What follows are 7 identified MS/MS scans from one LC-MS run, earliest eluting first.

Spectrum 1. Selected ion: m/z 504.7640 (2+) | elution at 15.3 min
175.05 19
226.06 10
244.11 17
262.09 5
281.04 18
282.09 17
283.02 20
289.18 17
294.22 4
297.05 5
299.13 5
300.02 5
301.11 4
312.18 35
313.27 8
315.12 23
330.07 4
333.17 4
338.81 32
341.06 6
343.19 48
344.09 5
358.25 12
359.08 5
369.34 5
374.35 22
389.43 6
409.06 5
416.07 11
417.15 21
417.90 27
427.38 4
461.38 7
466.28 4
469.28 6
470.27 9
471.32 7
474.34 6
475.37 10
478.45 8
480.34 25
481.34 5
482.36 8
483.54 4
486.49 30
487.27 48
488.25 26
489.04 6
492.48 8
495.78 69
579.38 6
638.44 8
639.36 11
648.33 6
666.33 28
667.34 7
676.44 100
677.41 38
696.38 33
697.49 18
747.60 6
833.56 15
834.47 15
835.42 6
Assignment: SSSAPVHPAR
Reliability: near certain
Chemical formula: C42H69N15O14; Precursor mass error: -1.4 ppm; Explained intensity: 48%
Interpreted peaks:
175.05 19 b2 or y1
226.06 10 n/a
244.11 17 b3-H2O
262.09 5 b3
281.04 18 n/a
282.09 17 n/a
283.02 20 n/a
289.18 17 n/a
294.22 4 n/a
297.05 5 n/a
299.13 5 n/a
300.02 5 n/a
301.11 4 n/a
312.18 35 n/a
313.27 8 n/a
315.12 23 b4-H2O
330.07 4 n/a
333.17 4 b4
338.81 32 y6(2+)
341.06 6 n/a
343.19 48 y3
344.09 5 n/a
358.25 12 n/a
359.08 5 n/a
369.34 5 n/a
374.35 22 y7(2+)
389.43 6 n/a
409.06 5 n/a
416.07 11 n/a
417.15 21 n/a
417.90 27 y8(2+) or b9(2+)
427.38 4 n/a
461.38 7 y9(2+)
466.28 4 n/a
469.28 6 n/a
470.27 9 n/a
471.32 7 n/a
474.34 6 n/a
475.37 10 n/a
478.45 8 n/a
480.34 25 y4
481.34 5 y4 iso1
482.36 8 n/a
483.54 4 n/a
486.49 30 n/a
487.27 48 n/a
488.25 26 n/a
489.04 6 n/a
492.48 8 n/a
495.78 69 precursor-H2O(2+)
579.38 6 y5
638.44 8 n/a
639.36 11 n/a
648.33 6 b7-H2O
666.33 28 b7
667.34 7 b7 iso1
676.44 100 y6
677.41 38 y6 iso1
696.38 33 n/a
697.49 18 n/a
747.60 6 n/a
833.56 15 n/a
834.47 15 n/a
835.42 6 n/a

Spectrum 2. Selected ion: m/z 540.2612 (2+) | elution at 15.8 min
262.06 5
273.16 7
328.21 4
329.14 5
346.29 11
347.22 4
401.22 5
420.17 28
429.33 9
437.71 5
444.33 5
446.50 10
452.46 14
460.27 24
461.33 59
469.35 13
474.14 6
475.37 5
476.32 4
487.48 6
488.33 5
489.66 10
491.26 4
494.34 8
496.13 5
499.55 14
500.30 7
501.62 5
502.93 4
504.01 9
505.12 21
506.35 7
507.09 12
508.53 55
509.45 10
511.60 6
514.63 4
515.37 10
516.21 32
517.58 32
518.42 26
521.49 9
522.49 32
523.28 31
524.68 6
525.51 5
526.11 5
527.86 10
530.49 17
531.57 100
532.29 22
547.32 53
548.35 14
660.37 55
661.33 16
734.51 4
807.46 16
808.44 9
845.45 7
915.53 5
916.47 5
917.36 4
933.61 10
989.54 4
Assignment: TGNM[+15.9949]ISNQAK
Reliability: near certain
Chemical formula: C42H74N14O17S; Precursor mass error: +0.1 ppm; Explained intensity: 48%
Interpreted peaks:
262.06 5 n/a
273.16 7 b3
328.21 4 y3-H2O
329.14 5 y3-NH3
346.29 11 y3
347.22 4 n/a
401.22 5 n/a
420.17 28 b4
429.33 9 n/a
437.71 5 n/a
444.33 5 n/a
446.50 10 n/a
452.46 14 n/a
460.27 24 y4
461.33 59 y8(2+)
469.35 13 n/a
474.14 6 n/a
475.37 5 n/a
476.32 4 n/a
487.48 6 n/a
488.33 5 n/a
489.66 10 y9(2+)
491.26 4 n/a
494.34 8 n/a
496.13 5 n/a
499.55 14 n/a
500.30 7 n/a
501.62 5 n/a
502.93 4 n/a
504.01 9 n/a
505.12 21 n/a
506.35 7 n/a
507.09 12 n/a
508.53 55 n/a
509.45 10 n/a
511.60 6 n/a
514.63 4 n/a
515.37 10 n/a
516.21 32 b5-NH3
517.58 32 n/a
518.42 26 n/a
521.49 9 n/a
522.49 32 n/a
523.28 31 n/a
524.68 6 n/a
525.51 5 n/a
526.11 5 n/a
527.86 10 n/a
530.49 17 n/a
531.57 100 precursor-H2O(2+)
532.29 22 n/a
547.32 53 y5
548.35 14 y5 iso1
660.37 55 y6
661.33 16 y6 iso1
734.51 4 n/a
807.46 16 y7
808.44 9 y7 iso1
845.45 7 b8-NH3
915.53 5 b9-H2O
916.47 5 b9-NH3
917.36 4 n/a
933.61 10 n/a
989.54 4 n/a

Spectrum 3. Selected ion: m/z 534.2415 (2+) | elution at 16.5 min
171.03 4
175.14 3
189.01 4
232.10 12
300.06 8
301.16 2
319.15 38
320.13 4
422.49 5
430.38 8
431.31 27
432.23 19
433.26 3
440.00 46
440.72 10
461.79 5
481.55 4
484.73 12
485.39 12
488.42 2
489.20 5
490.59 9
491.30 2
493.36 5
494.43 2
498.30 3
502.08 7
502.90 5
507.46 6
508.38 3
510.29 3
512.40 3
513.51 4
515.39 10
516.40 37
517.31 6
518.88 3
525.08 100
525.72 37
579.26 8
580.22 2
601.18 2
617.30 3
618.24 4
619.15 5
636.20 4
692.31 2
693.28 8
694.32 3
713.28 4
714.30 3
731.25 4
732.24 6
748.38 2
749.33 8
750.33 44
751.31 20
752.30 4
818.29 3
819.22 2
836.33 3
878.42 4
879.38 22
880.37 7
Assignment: STQ[+0.9840]GNM[+15.9949]ISGR
Reliability: very likely
Alternative assignments: STQGN[+0.9840]M[+15.9949]ISGR (long shot)
The site of the modification is ambiguous.
Chemical formula: C40H70N14O18S; Precursor mass error: -2.7 ppm; Explained intensity: 64%
Interpreted peaks (top candidate):
171.03 4 b2-H2O
175.14 3 y1
189.01 4 b2
232.10 12 y2
300.06 8 b3-H2O
301.16 2 n/a
319.15 38 y3
320.13 4 n/a
422.49 5 n/a
430.38 8 n/a
431.31 27 y8-H2O(2+)
432.23 19 y4
433.26 3 y4 iso1
440.00 46 y8(2+)
440.72 10 n/a
461.79 5 n/a
481.55 4 n/a
484.73 12 n/a
485.39 12 n/a
488.42 2 n/a
489.20 5 b5
490.59 9 y9(2+)
491.30 2 n/a
493.36 5 n/a
494.43 2 n/a
498.30 3 n/a
502.08 7 n/a
502.90 5 n/a
507.46 6 n/a
508.38 3 n/a
510.29 3 n/a
512.40 3 n/a
513.51 4 n/a
515.39 10 n/a
516.40 37 n/a
517.31 6 n/a
518.88 3 n/a
525.08 100 precursor-H2O(2+)
525.72 37 n/a
579.26 8 y5
580.22 2 y5 iso1
601.18 2 n/a
617.30 3 n/a
618.24 4 b6-H2O
619.15 5 b6-NH3
636.20 4 b6
692.31 2 n/a
693.28 8 y6
694.32 3 y6 iso1
713.28 4 n/a
714.30 3 n/a
731.25 4 b7-H2O
732.24 6 n/a
748.38 2 n/a
749.33 8 b7
750.33 44 y7
751.31 20 y7 iso1
752.30 4 n/a
818.29 3 b8-H2O
819.22 2 n/a
836.33 3 b8
878.42 4 n/a
879.38 22 y8
880.37 7 y8 iso1

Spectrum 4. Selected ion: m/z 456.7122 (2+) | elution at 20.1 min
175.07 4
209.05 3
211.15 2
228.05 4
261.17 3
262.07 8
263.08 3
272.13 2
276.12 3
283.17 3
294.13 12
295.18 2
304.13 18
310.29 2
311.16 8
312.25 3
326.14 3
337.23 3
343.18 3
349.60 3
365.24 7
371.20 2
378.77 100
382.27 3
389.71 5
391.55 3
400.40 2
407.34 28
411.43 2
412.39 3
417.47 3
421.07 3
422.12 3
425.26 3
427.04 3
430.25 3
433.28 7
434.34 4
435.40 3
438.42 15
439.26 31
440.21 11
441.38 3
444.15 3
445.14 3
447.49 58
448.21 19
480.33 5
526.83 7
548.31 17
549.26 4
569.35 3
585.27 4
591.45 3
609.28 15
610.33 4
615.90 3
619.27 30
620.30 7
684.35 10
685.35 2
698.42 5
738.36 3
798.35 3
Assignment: VGHADEER
Reliability: near certain
Chemical formula: C36H57N13O15; Precursor mass error: +0.2 ppm; Explained intensity: 58%
Interpreted peaks:
175.07 4 y1
209.05 3 n/a
211.15 2 n/a
228.05 4 n/a
261.17 3 n/a
262.07 8 n/a
263.08 3 n/a
272.13 2 n/a
276.12 3 b3-H2O
283.17 3 n/a
294.13 12 b3
295.18 2 n/a
304.13 18 y2
310.29 2 n/a
311.16 8 n/a
312.25 3 n/a
326.14 3 n/a
337.23 3 n/a
343.18 3 n/a
349.60 3 n/a
365.24 7 b4
371.20 2 n/a
378.77 100 y6(2+)
382.27 3 n/a
389.71 5 n/a
391.55 3 n/a
400.40 2 n/a
407.34 28 y7(2+)
411.43 2 n/a
412.39 3 n/a
417.47 3 n/a
421.07 3 n/a
422.12 3 n/a
425.26 3 n/a
427.04 3 n/a
430.25 3 n/a
433.28 7 y3
434.34 4 n/a
435.40 3 n/a
438.42 15 n/a
439.26 31 n/a
440.21 11 n/a
441.38 3 n/a
444.15 3 n/a
445.14 3 n/a
447.49 58 precursor-H2O(2+)
448.21 19 n/a
480.33 5 b5
526.83 7 n/a
548.31 17 y4
549.26 4 y4 iso1
569.35 3 n/a
585.27 4 n/a
591.45 3 n/a
609.28 15 b6
610.33 4 b6 iso1
615.90 3 n/a
619.27 30 y5
620.30 7 y5 iso1
684.35 10 n/a
685.35 2 n/a
698.42 5 n/a
738.36 3 n/a
798.35 3 n/a

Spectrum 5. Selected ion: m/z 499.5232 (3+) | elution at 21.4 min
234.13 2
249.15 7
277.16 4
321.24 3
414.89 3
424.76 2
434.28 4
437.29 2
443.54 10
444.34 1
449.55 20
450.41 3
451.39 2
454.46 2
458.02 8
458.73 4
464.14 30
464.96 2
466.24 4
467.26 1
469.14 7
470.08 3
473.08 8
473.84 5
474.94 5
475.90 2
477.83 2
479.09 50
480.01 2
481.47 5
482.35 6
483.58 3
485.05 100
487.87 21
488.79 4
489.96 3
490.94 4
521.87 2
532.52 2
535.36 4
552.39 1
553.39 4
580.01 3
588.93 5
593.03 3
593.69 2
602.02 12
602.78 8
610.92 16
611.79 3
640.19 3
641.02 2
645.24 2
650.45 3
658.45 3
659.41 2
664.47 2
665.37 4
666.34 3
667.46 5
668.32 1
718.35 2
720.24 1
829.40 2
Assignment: YIC[+57.0215]DNQDTISSK and an iron(III) ion in place of three protons (+52.911 Da), position not fixed by the fragments
Reliability: very likely
Interpreted peaks:
234.13 2 n/a
249.15 7 a2
277.16 4 b2
321.24 3 y3
414.89 3 n/a
424.76 2 n/a
434.28 4 y4
437.29 2 b3
443.54 10 n/a
444.34 1 n/a
449.55 20 n/a
450.41 3 n/a
451.39 2 n/a
454.46 2 n/a
458.02 8 n/a
458.73 4 n/a
464.14 30 y8-H2O(2+)
464.96 2 n/a
466.24 4 n/a
467.26 1 n/a
469.14 7 n/a
470.08 3 n/a
473.08 8 n/a
473.84 5 n/a
474.94 5 n/a
475.90 2 n/a
477.83 2 n/a
479.09 50 n/a
480.01 2 n/a
481.47 5 n/a
482.35 6 n/a
483.58 3 n/a
485.05 100 n/a
487.87 21 n/a
488.79 4 n/a
489.96 3 n/a
490.94 4 n/a
521.87 2 n/a
532.52 2 n/a
535.36 4 y5
552.39 1 n/a
553.39 4 n/a
580.01 3 n/a
588.93 5 n/a
593.03 3 n/a
593.69 2 n/a
602.02 12 y10-H2O(2+) or y10-NH3(2+)
602.78 8 n/a
610.92 16 y10(2+)
611.79 3 n/a
640.19 3 n/a
641.02 2 n/a
645.24 2 n/a
650.45 3 n/a
658.45 3 n/a
659.41 2 n/a
664.47 2 n/a
665.37 4 n/a
666.34 3 n/a
667.46 5 n/a
668.32 1 n/a
718.35 2 n/a
720.24 1 n/a
829.40 2 n/a

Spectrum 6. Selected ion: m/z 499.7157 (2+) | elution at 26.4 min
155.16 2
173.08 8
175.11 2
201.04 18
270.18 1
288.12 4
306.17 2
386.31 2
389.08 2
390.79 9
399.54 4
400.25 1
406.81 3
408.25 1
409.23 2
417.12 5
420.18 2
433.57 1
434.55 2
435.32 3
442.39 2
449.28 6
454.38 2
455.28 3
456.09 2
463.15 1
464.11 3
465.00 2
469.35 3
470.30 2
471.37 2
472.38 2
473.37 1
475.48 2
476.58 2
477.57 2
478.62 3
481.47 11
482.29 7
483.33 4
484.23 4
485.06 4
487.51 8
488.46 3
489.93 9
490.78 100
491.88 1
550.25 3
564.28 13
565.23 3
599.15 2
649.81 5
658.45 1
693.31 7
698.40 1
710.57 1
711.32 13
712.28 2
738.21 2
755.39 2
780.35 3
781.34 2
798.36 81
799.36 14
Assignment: AESFDE[+14.0157]MR
Reliability: very likely
Chemical formula: C41H63N11O16S; Precursor mass error: -0.6 ppm; Explained intensity: 68%
Interpreted peaks:
155.16 2 n/a
173.08 8 a2
175.11 2 y1
201.04 18 b2
270.18 1 n/a
288.12 4 n/a
306.17 2 y2
386.31 2 n/a
389.08 2 n/a
390.79 9 y6-H2O(2+)
399.54 4 n/a
400.25 1 n/a
406.81 3 n/a
408.25 1 n/a
409.23 2 n/a
417.12 5 b4-H2O
420.18 2 n/a
433.57 1 n/a
434.55 2 n/a
435.32 3 b4
442.39 2 n/a
449.28 6 y3
454.38 2 n/a
455.28 3 n/a
456.09 2 n/a
463.15 1 n/a
464.11 3 n/a
465.00 2 n/a
469.35 3 n/a
470.30 2 n/a
471.37 2 n/a
472.38 2 n/a
473.37 1 n/a
475.48 2 n/a
476.58 2 n/a
477.57 2 n/a
478.62 3 n/a
481.47 11 n/a
482.29 7 n/a
483.33 4 n/a
484.23 4 n/a
485.06 4 n/a
487.51 8 n/a
488.46 3 n/a
489.93 9 n/a
490.78 100 precursor-H2O(2+)
491.88 1 n/a
550.25 3 b5
564.28 13 y4
565.23 3 y4 iso1
599.15 2 n/a
649.81 5 n/a
658.45 1 n/a
693.31 7 n/a
698.40 1 n/a
710.57 1 n/a
711.32 13 y5
712.28 2 y5 iso1
738.21 2 n/a
755.39 2 n/a
780.35 3 y6-H2O
781.34 2 n/a
798.36 81 y6
799.36 14 y6 iso1

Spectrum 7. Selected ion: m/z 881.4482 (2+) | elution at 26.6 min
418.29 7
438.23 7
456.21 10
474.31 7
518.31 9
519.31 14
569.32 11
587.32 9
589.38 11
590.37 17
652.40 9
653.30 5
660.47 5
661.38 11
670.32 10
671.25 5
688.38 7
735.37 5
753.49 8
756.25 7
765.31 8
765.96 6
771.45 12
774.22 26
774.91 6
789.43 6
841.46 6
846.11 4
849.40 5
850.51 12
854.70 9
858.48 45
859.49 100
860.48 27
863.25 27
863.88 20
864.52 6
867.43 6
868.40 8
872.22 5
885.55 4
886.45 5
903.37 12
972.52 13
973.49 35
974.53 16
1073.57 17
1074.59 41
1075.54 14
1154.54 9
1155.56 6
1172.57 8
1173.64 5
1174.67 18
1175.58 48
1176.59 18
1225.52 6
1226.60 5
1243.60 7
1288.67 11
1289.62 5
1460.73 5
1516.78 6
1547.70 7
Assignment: TLSGDLTTNPTAATGN[+0.9840]VK
Reliability: very likely
Chemical formula: C73H124N20O30; Precursor mass error: +1.5 ppm; Explained intensity: 65%
Interpreted peaks:
418.29 7 y4
438.23 7 n/a
456.21 10 b5-H2O
474.31 7 b5
518.31 9 n/a
519.31 14 y5
569.32 11 b6-H2O
587.32 9 b6
589.38 11 n/a
590.37 17 y6
652.40 9 n/a
653.30 5 n/a
660.47 5 a7
661.38 11 y7
670.32 10 b7-H2O
671.25 5 b7-H2O iso1
688.38 7 b7
735.37 5 n/a
753.49 8 n/a
756.25 7 n/a
765.31 8 n/a
765.96 6 n/a
771.45 12 b8-H2O
774.22 26 n/a
774.91 6 n/a
789.43 6 b8
841.46 6 y9-H2O
846.11 4 n/a
849.40 5 n/a
850.51 12 n/a
854.70 9 n/a
858.48 45 n/a
859.49 100 y9
860.48 27 y9 iso1
863.25 27 n/a
863.88 20 n/a
864.52 6 n/a
867.43 6 n/a
868.40 8 n/a
872.22 5 n/a
885.55 4 b9-H2O
886.45 5 b9-NH3
903.37 12 b9
972.52 13 a10
973.49 35 y10
974.53 16 y10 iso1
1073.57 17 a11
1074.59 41 y11
1075.54 14 y11 iso1
1154.54 9 b12-H2O
1155.56 6 n/a
1172.57 8 b12
1173.64 5 b12 iso1
1174.67 18 n/a
1175.58 48 y12
1176.59 18 y12 iso1
1225.52 6 n/a
1226.60 5 n/a
1243.60 7 b13
1288.67 11 y13
1289.62 5 y13 iso1
1460.73 5 y15
1516.78 6 b16
1547.70 7 y16

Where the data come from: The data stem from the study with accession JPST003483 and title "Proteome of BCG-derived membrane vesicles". Material from Mycobacterium tuberculosis variant bovis BCG was analysed. Vesicle proteins (10 µg) separated by 12% SDS-PAGE, Coomassie stained, 4 gel pieces per lane excised, reduced, alkylated, trypsin in-gel digested; nanoLC-MS/MS on Orbitrap Velos Pro with Advance UHPLC. Sample conditions: strain: BCG; material: membrane vesicles; extract: SDS-PAGE in-gel tryptic digest. Digestion protease: trypsin. Mass spectrometer used: LTQ Orbitrap Velos Pro. The fragment scans are low resolution (about ±0.5 m/z).